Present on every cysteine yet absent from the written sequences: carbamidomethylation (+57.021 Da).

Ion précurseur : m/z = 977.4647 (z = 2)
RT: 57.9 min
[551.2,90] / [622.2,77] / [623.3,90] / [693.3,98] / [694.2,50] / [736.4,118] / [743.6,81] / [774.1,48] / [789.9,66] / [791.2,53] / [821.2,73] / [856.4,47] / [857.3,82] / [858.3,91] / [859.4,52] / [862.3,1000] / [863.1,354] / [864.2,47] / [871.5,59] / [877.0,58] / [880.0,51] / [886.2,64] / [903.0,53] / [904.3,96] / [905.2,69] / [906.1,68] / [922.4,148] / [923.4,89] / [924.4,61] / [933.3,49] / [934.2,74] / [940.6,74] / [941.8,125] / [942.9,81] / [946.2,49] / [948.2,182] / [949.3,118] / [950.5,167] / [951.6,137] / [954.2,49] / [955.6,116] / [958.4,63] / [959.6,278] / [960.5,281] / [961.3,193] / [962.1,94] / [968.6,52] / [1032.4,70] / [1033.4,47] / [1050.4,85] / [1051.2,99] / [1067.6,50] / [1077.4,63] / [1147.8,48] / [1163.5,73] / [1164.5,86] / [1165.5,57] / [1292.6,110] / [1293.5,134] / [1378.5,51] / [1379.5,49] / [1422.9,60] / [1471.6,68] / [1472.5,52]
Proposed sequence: MEDLSSQLQTQAAEQFK
Estimated confidence: 0.90
Modified residues: none | Mass error: -0.1 ppm | Share of listed intensity explained: 18% | Bond coverage: 8 of 16 | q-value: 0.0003
Matched peaks:
y(4) 551.2
y(5) 622.2
y(6) 693.3
y(7) 821.2
y(8) 922.4
y(9) 1050.4
y(10) 1163.5
y(14)++ 789.9
b(7) 791.2
b(8) 904.3
b(8)-H2O 886.2
prec-H2O++ 968.6
y(6) 13C 694.2
b(8) 13C 905.2
y(8) 13C 923.4

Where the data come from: Protease: trypsin. Dissociation method: CID. Fragment tolerance: 0.5 m/z.